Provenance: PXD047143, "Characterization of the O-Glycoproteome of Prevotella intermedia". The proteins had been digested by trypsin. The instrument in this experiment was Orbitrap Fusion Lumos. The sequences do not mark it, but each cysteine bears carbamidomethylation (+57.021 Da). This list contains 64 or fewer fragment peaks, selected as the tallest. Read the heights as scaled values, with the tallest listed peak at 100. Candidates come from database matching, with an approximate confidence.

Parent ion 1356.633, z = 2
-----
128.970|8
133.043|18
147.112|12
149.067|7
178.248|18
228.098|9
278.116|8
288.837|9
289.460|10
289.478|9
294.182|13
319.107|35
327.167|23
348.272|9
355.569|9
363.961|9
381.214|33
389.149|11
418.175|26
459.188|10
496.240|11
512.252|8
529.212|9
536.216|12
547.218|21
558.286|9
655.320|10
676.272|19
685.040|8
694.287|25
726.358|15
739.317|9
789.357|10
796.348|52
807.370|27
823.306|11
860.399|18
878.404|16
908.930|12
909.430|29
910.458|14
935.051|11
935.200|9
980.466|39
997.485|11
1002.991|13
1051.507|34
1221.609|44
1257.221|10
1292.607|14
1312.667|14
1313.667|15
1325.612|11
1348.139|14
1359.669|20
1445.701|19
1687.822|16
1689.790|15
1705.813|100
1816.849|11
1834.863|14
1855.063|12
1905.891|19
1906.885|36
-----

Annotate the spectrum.
1705.81 y16; 796.35 y7; 1221.61 y12; 980.47 y9; 1906.89 y18 13C; 319.11 b3; 1051.51 y10; 381.21 y3; 909.43 y8; 807.37 b7; 418.18 b4; 694.29 b6; 547.22 b5; 1905.89 y18; 1445.70 y14; 676.27 b6-H2O; 860.40 b8-H2O; 133.04 imm. C(cam); 1687.82 y16-H2O; 878.40 b8; 1834.86 y17; 294.18 y2; 536.22 int(CVEF); 147.11 y1; 908.93 y17-H2O²⁺; 1816.85 y17-H2O; 389.15 int(CVE); 496.24 y4; 789.36 b7-H2O; 655.32 int(PYSHGL); 739.32 y6; 529.21 b5-H2O

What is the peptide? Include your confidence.
TGCVEFLAEPYSHGLAALGNEDSFK - 99%

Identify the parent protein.
Alpha-amylase (CTM62_02540, A0A2D3L571), residues 97 to 121; the same sequence is also encoded elsewhere (other genes: 12).